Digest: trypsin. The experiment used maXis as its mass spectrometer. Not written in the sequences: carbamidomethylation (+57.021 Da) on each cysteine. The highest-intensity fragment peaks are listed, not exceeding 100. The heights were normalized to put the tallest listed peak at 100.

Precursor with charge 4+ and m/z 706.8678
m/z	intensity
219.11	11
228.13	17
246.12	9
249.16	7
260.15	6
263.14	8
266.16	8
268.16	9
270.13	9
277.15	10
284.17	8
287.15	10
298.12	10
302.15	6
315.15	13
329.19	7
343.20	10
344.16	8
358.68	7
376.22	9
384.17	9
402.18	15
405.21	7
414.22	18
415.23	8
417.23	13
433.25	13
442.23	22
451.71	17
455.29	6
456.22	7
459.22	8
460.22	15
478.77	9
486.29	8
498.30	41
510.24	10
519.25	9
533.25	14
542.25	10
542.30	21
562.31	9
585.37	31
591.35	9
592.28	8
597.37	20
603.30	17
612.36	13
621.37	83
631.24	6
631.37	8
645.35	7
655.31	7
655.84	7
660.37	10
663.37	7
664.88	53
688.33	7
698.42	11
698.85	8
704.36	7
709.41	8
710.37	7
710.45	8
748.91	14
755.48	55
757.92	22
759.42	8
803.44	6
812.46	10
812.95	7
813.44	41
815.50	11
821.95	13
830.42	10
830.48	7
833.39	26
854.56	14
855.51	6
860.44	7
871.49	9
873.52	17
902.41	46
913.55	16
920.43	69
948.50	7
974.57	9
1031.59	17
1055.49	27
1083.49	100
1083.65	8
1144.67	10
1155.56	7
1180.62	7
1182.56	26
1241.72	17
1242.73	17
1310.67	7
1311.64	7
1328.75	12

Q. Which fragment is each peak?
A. 284.17 [y2 +HK], 498.30 [y4 +TL], 597.37 [y5 +V], 710.45 [y6 +L], 873.52 [y7 +Y], 974.57 [y8 +T], 1031.59 [y9 +G], 1144.67 [y10 +L], 1241.72 [y11 +P], 621.37 [y11 2+], 1328.75 [y12 +S], 664.88 [y12 2+], 757.92 [y13 2+ +W], 821.95 [y14 2+ +Q], 871.49 [y15 2+ +V], 417.23 [b3 +RPY], 603.30 [b4 +W], 704.36 [b5 +T], 833.39 [b6 +E], 920.43 [b7 +S], 1083.49 [b8 +Y], 542.25 [b8 2+], 1182.56 [b9 +V], 266.16 [y2-H2O], 855.51 [y7-H2O], 612.36 [y11-H2O 2+], 812.95 [y14-H2O 2+], 813.44 [y14-NH3 2+], 902.41 [b7-H2O], 451.71 [b7-H2O 2+], 533.25 [b8-H2O 2+], 1155.56 [b19-NH3 2+], 1055.49 [a8], 228.13 [int. VQ], 263.14 [int. YV], 268.16 [int. PLG], 287.15 [int. QW-CO], 315.15 [int. QW], 376.22 [int. YLV], 384.17 [int. QWS-H2O], 402.18 [int. QWS], 414.22 [int. VQW], 1242.73 [y11 13C]

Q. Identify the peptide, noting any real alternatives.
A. RPYWTESYVQWSPLGTYLVTLHK
Certainty: 0.99
Other candidates: none close

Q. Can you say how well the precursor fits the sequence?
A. The m/z should be 706.8669 in theory, so the error is +1.3 ppm.

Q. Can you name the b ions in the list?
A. b3, b4, b5, b6, b7, b8 and b9.

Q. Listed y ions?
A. y2, y4, y5, y6, y7, y8, y9, y10, y11, y12, y13, y14 and y15.